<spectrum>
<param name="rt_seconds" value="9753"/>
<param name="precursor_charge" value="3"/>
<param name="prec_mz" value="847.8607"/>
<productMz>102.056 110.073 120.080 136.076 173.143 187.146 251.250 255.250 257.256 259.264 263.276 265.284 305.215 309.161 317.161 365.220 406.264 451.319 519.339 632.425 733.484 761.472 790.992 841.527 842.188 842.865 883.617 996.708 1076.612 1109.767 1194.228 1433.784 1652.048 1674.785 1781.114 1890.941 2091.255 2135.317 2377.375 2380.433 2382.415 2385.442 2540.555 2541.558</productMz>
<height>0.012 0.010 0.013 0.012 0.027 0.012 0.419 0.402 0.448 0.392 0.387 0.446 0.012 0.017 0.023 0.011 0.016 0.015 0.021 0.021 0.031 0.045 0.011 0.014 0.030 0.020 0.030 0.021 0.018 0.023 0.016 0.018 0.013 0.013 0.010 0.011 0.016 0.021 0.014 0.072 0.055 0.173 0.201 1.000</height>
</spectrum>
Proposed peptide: [TMTpro]-TLLEISDLNELLK[TMTpro]K[TMTpro]
Posterior probability: 90%
Monoisotopic mass: 2540.5611 Da; Matched intensity: 29%; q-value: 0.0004; Neutral mass: 2540.560 Da; Cleavage: one end was not made by the enzyme; Order not shown by the fragments: I5-S6, L8-L11
Annotated peaks: y1 = 451.319 | y2 = 883.617 | y3 = 996.708 | y7++ = 733.484 | y8++ = 790.992 | y10 = 1781.114 | b1 = 406.264 | b2 = 519.339 | b3 = 632.425 | b4 = 761.472 | b7 = 1076.612 | b13 = 2091.255 | prec-NH3+++ = 842.188 | prec = 2541.558 | E immonium = 102.056 | tag ion = 305.215

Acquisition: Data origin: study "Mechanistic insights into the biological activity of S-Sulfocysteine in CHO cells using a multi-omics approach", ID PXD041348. The sample was obtained from Cricetulus griseus. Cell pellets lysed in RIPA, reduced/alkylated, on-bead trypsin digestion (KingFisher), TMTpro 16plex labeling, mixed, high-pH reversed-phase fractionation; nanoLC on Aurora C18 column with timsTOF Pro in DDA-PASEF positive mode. Sample details: run type: fraction series; strain: CHO-K1 GS; material: cells; extract: tryptic peptides, high pH reversed-phase fraction; fraction: fraction 4. Enzymatic digestion was performed using trypsin. These spectra were measured on timsTOF Pro.